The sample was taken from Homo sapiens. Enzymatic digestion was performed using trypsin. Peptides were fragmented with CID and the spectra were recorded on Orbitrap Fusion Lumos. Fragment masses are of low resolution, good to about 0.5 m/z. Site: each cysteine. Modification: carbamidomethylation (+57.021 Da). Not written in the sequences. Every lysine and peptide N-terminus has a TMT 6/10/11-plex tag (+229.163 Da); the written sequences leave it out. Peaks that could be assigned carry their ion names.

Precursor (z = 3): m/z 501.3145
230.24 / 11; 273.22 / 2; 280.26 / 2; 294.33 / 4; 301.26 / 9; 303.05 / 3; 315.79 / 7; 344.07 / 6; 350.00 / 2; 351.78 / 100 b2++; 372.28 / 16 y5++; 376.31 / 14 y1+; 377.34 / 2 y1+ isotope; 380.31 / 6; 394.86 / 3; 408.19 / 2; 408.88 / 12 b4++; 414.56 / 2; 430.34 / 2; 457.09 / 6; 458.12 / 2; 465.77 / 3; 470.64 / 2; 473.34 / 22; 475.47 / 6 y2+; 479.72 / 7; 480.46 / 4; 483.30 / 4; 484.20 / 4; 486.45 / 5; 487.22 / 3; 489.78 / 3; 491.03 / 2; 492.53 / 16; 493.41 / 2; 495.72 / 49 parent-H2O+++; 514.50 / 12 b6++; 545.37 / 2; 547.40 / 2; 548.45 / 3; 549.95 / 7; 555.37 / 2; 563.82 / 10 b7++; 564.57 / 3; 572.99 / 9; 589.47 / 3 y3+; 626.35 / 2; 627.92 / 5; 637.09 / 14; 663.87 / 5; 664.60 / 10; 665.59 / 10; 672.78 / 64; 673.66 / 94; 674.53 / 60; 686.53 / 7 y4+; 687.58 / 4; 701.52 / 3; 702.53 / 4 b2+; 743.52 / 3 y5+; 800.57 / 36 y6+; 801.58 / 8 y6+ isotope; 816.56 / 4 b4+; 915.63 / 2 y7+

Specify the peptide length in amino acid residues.
The peptide is 8 residues long.

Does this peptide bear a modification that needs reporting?
No reportable modification.

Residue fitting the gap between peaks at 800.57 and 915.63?
Subtraction gives 115.06, which matches the residue mass of aspartate (D) (115.03).

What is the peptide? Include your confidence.
KDGGPNVK
P(correct): 99%

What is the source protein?
SWI/SNF complex subunit SMARCC2 (SMARCC2, Q8TAQ2), residues 6 to 13.

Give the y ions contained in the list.
y1, y2, y3, y4, y5, y6 and y7.